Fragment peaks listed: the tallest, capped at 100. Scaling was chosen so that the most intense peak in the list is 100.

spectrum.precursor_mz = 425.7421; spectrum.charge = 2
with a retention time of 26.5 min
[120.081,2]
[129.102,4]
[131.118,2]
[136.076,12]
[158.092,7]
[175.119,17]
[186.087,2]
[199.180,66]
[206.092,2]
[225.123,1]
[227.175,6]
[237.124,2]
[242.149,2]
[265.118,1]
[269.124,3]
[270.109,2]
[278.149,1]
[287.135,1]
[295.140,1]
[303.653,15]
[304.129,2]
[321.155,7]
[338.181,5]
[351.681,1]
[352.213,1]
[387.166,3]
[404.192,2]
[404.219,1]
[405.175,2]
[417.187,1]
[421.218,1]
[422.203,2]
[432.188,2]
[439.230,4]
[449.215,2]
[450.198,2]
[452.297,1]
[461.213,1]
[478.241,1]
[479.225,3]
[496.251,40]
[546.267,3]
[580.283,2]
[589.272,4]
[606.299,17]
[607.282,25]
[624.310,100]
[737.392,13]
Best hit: LIQGTYR, confident
PTMs: none
Molecular formula: C38H63N11O11
Error: -1.4 ppm
Fragment matches:
136.076  imm. Y
158.092  y1-NH3
175.119  y1
186.087  int. QG
199.180  a2
227.175  b2
237.124  int. TY-CO
242.149  int. IQ
265.118  int. TY
269.124  int. QGT-H2O
287.135  int. QGT
303.653  y5-H2O^2+
321.155  y2-NH3
338.181  y2
421.218  y3-H2O
422.203  y3-NH3
439.230  y3
450.198  int. QGTY
478.241  y4-H2O
479.225  y4-NH3
496.251  y4
606.299  y5-H2O
607.282  y5-NH3
624.310  y5
737.392  y6

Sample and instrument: Protease for the digest: trypsin. The spectra were recorded on Orbitrap Fusion.